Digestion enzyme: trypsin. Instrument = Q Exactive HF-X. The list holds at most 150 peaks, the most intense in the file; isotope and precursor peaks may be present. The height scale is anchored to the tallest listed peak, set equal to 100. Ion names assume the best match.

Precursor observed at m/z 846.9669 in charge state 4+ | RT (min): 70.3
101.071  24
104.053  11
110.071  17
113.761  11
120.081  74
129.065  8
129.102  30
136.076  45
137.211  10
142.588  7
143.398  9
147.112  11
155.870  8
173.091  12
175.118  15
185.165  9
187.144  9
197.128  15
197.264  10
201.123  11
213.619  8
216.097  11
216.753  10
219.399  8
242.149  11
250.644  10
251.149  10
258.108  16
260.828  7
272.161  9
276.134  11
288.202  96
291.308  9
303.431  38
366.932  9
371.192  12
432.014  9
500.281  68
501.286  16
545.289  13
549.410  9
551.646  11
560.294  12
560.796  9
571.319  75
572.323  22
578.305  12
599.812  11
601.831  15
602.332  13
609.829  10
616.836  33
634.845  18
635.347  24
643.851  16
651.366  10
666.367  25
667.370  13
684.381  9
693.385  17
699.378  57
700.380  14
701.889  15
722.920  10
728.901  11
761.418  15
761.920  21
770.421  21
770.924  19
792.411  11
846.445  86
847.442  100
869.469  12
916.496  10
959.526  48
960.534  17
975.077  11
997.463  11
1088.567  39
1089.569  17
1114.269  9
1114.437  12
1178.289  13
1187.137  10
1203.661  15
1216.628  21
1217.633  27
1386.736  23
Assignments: [(288.20, "y2"), (571.32, "y5"), (120.08, "immonium F"), (500.28, "y4"), (699.38, "y6"), (959.53, "y8"), (136.08, "immonium Y"), (1088.57, "y9"), (1217.63, "y10 iso1"), (101.07, "immonium Q"), (635.35, "b9-H2O(2+) iso1"), (1386.74, "y12"), (572.32, "y5 iso1"), (770.42, "b12-H2O(2+)"), (1216.63, "y10"), (770.92, "b12-H2O(2+) iso1"), (634.85, "b9-H2O(2+)"), (1089.57, "y9 iso1"), (110.07, "immonium H"), (960.53, "y8 iso1"), (693.39, "b10(2+)"), (501.29, "y4 iso1"), (258.11, "int. QE"), (643.85, "b9(2+)"), (175.12, "y1"), (700.38, "y6 iso1"), (173.09, "int. AT"), (578.31, "b8-H2O(2+)"), (371.19, "int. LQE"), (201.12, "int. LS"), (599.81, "y10-H2O(2+)"), (242.15, "int. QL"), (728.90, "b11(2+)"), (216.10, "int. SQ"), (276.13, "int. FQ"), (251.15, "b2"), (250.64, "y4(2+)"), (684.38, "b10-H2O(2+)"), (272.16, "int. VAT")]
Leading candidate: LHLK[+162.0528]YQLDLVATLSQLGLQELFQAPDLR
Assignment confidence: very weak
Runners-up: nothing close
Neutral mass: 3383.838 Da